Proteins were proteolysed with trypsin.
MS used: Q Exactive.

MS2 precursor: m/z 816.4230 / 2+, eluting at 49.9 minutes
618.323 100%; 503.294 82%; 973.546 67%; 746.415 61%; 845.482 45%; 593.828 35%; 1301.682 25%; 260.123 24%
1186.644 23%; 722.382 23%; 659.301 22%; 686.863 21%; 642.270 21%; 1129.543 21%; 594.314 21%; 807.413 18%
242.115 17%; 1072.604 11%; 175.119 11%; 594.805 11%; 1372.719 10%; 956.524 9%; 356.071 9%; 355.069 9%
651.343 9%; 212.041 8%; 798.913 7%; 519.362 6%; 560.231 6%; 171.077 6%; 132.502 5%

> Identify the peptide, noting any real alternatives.
TSAADNVQVKN[Deamidated]GGTIR
Confidence: confident, 99%

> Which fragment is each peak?
175.119 [y1]; 503.294 [y5]; 618.323 [y6]; 746.415 [y7]; 845.482 [y8]; 973.546 [y9]; 1072.604 [y10]; 1186.644 [y11]; 593.828 [y11++]; 1301.682 [y12]; 651.343 [y12++]; 1372.719 [y13]; 686.863 [y13++]; 722.382 [y14++]; 260.123 [b3]; 560.231 [b6]; 659.301 [b7]; 1129.543 [b11]; 956.524 [y9-NH3]; 171.077 [b2-H2O]; 242.115 [b3-H2O]; 642.270 [b7-NH3]; 807.413 [precursor-H2O++]

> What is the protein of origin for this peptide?
DNA-directed RNA polymerase subunit beta' (rpoC, Q9HWC9), residues 944 to 959.